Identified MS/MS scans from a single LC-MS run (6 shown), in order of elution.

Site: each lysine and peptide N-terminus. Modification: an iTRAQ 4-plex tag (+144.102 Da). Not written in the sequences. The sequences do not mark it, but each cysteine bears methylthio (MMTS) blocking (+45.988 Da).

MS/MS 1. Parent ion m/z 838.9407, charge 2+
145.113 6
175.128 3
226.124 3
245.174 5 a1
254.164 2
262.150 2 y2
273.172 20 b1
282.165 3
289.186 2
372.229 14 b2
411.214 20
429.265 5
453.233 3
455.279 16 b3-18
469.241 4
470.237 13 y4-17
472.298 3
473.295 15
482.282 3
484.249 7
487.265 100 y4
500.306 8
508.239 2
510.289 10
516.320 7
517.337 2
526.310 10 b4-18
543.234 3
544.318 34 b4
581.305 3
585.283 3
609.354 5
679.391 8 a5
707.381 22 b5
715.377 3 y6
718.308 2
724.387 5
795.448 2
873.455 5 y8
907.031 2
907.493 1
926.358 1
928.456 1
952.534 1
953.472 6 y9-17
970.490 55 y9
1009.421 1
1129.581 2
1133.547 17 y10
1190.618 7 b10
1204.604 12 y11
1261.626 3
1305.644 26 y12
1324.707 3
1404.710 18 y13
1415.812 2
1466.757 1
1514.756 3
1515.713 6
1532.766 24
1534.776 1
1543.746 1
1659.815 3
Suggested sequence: QVTAYPGTLDPQSR (secure)
Matched intensity: 67%
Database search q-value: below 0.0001
Residues whose order the peaks leave open: G7-T8, L9-D10, P11-Q12, S13-R14

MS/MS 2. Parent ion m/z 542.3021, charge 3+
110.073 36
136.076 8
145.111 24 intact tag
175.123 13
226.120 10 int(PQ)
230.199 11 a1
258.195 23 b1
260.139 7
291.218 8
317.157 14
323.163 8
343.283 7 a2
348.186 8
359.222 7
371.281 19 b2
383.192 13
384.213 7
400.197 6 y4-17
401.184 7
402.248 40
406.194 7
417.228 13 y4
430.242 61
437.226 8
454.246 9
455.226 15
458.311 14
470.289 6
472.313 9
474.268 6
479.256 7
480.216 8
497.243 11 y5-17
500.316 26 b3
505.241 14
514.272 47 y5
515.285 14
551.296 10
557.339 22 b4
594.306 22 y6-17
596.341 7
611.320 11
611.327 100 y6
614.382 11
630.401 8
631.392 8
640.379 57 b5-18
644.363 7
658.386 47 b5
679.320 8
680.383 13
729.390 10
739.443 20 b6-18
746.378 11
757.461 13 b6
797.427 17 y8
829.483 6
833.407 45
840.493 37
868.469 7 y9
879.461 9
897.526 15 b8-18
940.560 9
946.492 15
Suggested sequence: LIEGTVASVPPQGGR (secure)
Matched intensity: 47%
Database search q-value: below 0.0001
Residues whose order the peaks leave open: S8-V9, Q12-R15

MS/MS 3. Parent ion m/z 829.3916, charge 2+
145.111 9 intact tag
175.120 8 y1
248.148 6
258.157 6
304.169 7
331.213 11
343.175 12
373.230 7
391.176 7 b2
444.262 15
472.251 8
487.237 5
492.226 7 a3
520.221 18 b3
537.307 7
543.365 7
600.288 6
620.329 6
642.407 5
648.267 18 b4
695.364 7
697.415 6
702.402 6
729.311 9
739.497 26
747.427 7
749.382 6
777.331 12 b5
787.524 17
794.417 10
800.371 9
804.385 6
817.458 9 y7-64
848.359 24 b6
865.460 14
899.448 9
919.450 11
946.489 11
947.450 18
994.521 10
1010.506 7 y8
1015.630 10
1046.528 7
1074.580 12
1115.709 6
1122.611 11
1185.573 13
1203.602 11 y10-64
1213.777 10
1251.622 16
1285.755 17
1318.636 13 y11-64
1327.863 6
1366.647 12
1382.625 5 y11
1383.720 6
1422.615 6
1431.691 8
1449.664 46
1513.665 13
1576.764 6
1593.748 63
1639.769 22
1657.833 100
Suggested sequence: MDEQEAVFM[Oxidation]IER (probable); alternatively M[Oxidation]DEQEAVFMIER (outside chance)
Matched intensity: 18%
Residues whose order the peaks leave open: V7-E11

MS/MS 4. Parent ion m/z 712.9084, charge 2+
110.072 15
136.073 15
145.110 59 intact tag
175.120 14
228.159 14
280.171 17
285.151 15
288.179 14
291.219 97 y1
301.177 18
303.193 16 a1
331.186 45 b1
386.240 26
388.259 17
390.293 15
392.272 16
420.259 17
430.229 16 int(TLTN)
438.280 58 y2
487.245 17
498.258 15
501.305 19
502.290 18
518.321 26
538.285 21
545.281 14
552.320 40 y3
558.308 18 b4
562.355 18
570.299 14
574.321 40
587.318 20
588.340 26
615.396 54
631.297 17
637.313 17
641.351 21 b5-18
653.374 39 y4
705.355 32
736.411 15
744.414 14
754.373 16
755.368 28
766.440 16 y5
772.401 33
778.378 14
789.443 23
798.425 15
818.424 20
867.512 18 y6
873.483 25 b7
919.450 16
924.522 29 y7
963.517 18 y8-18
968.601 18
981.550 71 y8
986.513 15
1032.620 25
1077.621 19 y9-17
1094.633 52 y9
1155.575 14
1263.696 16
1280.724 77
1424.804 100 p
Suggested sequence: WLGGTLTNFK (secure)
Matched intensity: 45%
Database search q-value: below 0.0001
Residues whose order the peaks leave open: none

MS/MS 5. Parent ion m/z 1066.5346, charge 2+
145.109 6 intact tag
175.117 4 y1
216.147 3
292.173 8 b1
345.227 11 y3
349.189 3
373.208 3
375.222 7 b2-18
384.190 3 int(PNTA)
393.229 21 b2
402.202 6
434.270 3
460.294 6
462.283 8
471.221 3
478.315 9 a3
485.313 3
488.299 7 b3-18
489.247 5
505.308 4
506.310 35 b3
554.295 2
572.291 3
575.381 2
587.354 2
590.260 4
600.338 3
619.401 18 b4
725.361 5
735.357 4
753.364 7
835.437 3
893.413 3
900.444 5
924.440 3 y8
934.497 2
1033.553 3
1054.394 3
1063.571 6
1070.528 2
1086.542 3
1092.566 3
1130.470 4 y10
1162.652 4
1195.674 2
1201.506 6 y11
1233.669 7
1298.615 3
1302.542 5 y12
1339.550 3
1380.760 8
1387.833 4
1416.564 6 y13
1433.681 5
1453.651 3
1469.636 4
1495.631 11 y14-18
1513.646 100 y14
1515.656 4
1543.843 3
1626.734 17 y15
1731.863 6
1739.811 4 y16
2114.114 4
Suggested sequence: FTILPNTAGCYTAEDAVR (secure)
Matched intensity: 63%
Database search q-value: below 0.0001
Residues whose order the peaks leave open: G9-C10, Y11-D15, A16-V17

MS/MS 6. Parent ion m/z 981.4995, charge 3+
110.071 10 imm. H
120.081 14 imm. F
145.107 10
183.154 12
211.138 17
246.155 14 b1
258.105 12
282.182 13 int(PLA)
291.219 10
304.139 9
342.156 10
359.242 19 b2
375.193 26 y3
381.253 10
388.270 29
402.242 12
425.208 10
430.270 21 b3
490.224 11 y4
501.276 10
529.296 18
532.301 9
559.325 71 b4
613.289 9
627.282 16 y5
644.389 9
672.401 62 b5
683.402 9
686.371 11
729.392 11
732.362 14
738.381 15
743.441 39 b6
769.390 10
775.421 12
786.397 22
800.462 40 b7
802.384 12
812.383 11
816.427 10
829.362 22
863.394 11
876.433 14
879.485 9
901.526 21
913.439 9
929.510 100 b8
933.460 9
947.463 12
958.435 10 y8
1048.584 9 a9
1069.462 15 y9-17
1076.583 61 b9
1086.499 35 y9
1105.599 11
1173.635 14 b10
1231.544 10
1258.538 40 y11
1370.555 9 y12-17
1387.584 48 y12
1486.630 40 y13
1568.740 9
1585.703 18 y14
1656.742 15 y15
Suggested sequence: TLAELAGEFPLAVVEGDQETTHDAER (secure)
Matched intensity: 62%
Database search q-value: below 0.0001
Residues whose order the peaks leave open: G16-D17, E19-T21, A24-R26

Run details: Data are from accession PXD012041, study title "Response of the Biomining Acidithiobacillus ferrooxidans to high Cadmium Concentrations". Material from Acidithiobacillus ferrooxidans ATCC 53993 was analysed. The protease used was trypsin. Instrument = TripleTOF 5600.